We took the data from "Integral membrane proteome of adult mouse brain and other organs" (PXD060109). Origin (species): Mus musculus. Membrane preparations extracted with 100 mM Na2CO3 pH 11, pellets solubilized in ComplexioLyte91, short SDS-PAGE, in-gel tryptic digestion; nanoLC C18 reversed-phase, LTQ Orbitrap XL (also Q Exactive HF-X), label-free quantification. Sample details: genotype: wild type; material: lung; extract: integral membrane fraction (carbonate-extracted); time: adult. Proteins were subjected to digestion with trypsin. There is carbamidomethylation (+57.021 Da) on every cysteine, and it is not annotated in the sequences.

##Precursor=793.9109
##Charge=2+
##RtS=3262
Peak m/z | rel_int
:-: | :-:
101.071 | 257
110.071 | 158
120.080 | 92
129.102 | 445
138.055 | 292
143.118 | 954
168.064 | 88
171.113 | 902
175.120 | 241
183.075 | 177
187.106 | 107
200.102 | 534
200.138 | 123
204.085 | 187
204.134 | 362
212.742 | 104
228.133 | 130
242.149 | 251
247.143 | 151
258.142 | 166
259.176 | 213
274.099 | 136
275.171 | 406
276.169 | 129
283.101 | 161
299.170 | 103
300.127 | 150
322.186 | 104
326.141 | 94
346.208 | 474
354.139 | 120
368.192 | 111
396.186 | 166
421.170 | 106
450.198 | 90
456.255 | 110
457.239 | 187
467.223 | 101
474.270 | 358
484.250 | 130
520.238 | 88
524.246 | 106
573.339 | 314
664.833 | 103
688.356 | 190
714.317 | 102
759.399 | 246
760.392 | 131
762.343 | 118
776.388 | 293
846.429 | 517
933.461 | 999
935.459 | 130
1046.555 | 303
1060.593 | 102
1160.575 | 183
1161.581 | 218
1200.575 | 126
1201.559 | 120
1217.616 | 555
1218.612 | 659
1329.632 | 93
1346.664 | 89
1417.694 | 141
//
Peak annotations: -
Ranked matches: no reliable match
Measured neutral mass: 1585.807 Da